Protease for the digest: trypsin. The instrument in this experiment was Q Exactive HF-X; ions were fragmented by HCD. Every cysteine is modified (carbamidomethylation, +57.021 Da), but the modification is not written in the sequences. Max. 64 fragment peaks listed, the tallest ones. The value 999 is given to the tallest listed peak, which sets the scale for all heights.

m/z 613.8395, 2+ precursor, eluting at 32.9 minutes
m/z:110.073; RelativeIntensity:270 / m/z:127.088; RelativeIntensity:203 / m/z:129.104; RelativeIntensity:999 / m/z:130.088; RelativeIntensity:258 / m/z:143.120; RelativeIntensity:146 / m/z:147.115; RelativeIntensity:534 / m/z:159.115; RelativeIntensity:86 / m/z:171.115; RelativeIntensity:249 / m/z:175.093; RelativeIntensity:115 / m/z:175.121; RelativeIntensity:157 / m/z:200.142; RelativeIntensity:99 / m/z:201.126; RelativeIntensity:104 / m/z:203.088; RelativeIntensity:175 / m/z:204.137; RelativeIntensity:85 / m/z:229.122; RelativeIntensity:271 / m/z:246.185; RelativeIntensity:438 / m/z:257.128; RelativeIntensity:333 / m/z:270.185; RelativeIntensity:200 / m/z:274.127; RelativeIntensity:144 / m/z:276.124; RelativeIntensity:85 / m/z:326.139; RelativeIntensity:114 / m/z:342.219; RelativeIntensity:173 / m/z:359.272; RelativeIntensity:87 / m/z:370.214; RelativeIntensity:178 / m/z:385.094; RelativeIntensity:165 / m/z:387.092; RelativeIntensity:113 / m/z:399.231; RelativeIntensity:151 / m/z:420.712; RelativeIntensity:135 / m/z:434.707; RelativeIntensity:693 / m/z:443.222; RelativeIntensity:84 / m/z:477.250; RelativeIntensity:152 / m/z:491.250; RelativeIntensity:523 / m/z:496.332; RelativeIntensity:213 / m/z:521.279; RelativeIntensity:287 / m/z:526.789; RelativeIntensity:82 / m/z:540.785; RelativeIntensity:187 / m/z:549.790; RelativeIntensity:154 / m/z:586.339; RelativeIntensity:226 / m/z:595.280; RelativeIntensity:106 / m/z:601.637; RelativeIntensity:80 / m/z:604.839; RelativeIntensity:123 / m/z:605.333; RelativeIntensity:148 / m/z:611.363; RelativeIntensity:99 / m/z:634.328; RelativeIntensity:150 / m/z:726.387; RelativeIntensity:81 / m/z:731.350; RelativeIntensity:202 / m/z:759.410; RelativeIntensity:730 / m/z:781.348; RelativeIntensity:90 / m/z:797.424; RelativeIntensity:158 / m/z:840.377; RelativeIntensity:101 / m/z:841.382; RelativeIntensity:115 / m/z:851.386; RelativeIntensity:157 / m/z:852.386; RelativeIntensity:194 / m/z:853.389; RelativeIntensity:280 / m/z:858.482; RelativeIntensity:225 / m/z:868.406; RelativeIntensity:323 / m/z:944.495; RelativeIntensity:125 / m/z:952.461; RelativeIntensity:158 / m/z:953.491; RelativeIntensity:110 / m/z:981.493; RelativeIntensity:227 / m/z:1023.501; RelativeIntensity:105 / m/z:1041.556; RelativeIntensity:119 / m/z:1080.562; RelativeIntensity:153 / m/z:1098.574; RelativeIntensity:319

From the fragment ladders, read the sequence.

A precursor at m/z 613.8395 with charge 2+ means a neutral mass of 1225.664 Da.

y ladder, starting at 19.018 for water plus a proton, read from the C-terminus:
y1 147.115: +128.097 = K
y2 246.185: +99.070 = V
y3 359.272: +113.087 = L/I
y4 496.332: +137.060 = H
y5 611.363: +115.031 = D
y6 726.387: +115.024 = D
y7 797.424: +71.037 = A
y8 944.495: +147.071 = F
y9 1041.556: +97.061 = P
y10 1098.574: +57.018 = G
Last y ion to whole peptide (MH+): 128.10 = K

Stepping through the b ions from the N-terminus, beginning from a proton (1.007):
b? 731.350: +730.343 = residues not identified by this step
b? 868.406: +137.056 = H
b? 981.493: +113.087 = L/I
b? 1080.562: +99.069 = V
Step from the final b ion to the whole peptide (MH+ - H2O): 128.10 = K

The peptide comes out as KGPFADDHLVK, calculated mass 1225.646 Da. Note that the steps do not separate L from I.

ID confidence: 99%
Fragment assignments: immonium H = 110.07 | y1-H2O = 129.10 | y1-NH3 = 130.09 | y1 = 147.12 | y2 = 246.19 | y3 = 359.27 | b8++ = 434.71 | b9++ = 491.25 | y4 = 496.33 | y9++ = 521.28 | b10++ = 540.79 | y10++ = 549.79 | parent-H2O++ = 604.84 | y5 = 611.36 | y6 = 726.39 | b7 = 731.35 | y7 = 797.42 | b8-NH3 = 851.39 | b8 = 868.41 | y8 = 944.50 | a9 = 953.49 | b9 = 981.49 | y9 = 1041.56 | b10 = 1080.56 | y10 = 1098.57